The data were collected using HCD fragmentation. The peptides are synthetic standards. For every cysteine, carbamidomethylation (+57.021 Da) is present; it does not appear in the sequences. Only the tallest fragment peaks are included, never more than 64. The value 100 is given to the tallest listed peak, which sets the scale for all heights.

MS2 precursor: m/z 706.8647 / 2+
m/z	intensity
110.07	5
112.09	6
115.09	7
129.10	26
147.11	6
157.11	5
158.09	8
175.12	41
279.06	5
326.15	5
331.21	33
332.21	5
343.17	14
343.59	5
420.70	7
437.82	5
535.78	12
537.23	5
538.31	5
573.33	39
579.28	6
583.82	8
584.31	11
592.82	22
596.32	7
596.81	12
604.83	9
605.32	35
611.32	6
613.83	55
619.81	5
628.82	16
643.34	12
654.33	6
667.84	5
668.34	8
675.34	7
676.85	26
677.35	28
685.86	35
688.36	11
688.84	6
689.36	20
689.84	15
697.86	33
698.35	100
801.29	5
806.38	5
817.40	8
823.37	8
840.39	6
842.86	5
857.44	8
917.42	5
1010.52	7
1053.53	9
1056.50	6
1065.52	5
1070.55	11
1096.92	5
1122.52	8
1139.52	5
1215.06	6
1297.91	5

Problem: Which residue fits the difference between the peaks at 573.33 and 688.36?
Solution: The interval measures 115.03 and matches aspartate (D), residue mass 115.03.

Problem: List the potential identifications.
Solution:
#1 ADRPREDIEGVR - 0.99

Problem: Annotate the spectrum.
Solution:
- 112.09: imm. R-NH3
- 157.11: y1-H2O
- 158.09: y1-NH3
- 175.12: y1
- 326.15: b3-NH3
- 331.21: y3
- 343.17: b3
- 420.70: b7^2
- 535.78: y9^2
- 573.33: y5
- 596.32: b5
- 604.83: y10-H2O^2
- 605.32: y10-NH3^2
- 613.83: y10^2
- 619.81: b11^2
- 688.36: y6
- 697.86: precursor-H2O^2
- 698.35: precursor-NH3^2
- 817.40: y7
- 823.37: b7-NH3
- 840.39: b7
- 1053.53: y9-NH3
- 1070.55: y9
- 1122.52: b10-NH3

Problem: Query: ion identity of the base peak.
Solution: m/z 698.35 is assigned as precursor-NH3^2, that is, the whole peptide after loss of ammonia.

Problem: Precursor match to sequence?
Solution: The calculated m/z equals 706.8657; accordingly, the error equals -1.4 ppm.

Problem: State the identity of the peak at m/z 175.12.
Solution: The peak at m/z 175.12 belongs to y1, i.e. the last residue (R), charge 1+.

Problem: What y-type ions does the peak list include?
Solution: y1, y3, y5, y6, y7, y9 and y10.